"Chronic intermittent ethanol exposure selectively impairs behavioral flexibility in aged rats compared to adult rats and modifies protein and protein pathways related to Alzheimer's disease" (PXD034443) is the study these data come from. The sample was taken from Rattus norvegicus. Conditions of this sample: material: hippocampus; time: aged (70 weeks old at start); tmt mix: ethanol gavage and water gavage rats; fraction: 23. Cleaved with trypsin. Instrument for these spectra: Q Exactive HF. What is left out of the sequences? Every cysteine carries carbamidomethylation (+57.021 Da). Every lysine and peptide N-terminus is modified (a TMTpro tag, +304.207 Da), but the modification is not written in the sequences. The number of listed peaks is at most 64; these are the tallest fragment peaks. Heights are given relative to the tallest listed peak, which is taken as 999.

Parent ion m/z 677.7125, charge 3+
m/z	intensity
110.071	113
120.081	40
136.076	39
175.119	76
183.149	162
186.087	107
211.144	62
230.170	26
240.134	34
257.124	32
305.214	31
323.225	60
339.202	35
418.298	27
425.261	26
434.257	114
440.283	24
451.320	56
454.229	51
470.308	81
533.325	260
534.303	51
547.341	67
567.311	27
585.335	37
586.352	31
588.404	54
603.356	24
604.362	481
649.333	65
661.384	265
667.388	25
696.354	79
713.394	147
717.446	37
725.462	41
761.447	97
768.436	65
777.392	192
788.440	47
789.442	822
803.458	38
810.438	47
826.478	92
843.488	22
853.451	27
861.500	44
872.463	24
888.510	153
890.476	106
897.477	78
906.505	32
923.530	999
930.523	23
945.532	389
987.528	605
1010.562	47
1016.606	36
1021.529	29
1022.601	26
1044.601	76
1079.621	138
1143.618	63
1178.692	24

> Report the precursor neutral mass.
It comes to 2030.116 Da, via (m/z − 1.00728) × 3.

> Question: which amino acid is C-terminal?
Arginine [R].

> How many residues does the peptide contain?
16 residues long.

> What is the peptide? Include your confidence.
1) EVAGQVGVPLQDLM(+15.99)VR (prob. 99%)

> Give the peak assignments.
| m/z | ion |
|---|---|
| 923.530 | y(8)-CH4SO |
| 789.442 | b(5) |
| 987.528 | y(8) |
| 604.362 | b(3) |
| 945.532 | b(7) |
| 661.384 | b(4) |
| 533.325 | b(2) |
| 777.392 | y(6) |
| 183.149 | int. PL-CO |
| 888.510 | b(6) |
| 713.394 | y(6)-CH4SO |
| 1079.621 | y(10)-CH4SO |
| 434.257 | b(1) |
| 186.087 | int. GQ |
| 890.476 | y(7) |
| 761.447 | a(5) |
| 826.478 | y(7)-CH4SO |
| 470.308 | y(4)-CH4SO |
| 1044.601 | b(8) |
| 175.119 | y(1) |
| 649.333 | y(5) |
| 1143.618 | y(10) |
| 211.144 | int. PL |
| 454.229 | int. PLQD |
| 534.303 | y(4) |
| 585.335 | y(5)-CH4SO |
| 1016.606 | a(8) |
| 339.202 | int. PLQ |
| 257.124 | int. AGQ |
| 305.214 | cleaved tag |
| 586.352 | b(3)-H2O |
| 567.311 | int. PLQDL |
| 1022.601 | y(9)-CH4SO |
| 872.463 | y(7)-H2O |
| 1178.692 | y(11)-CH4SO |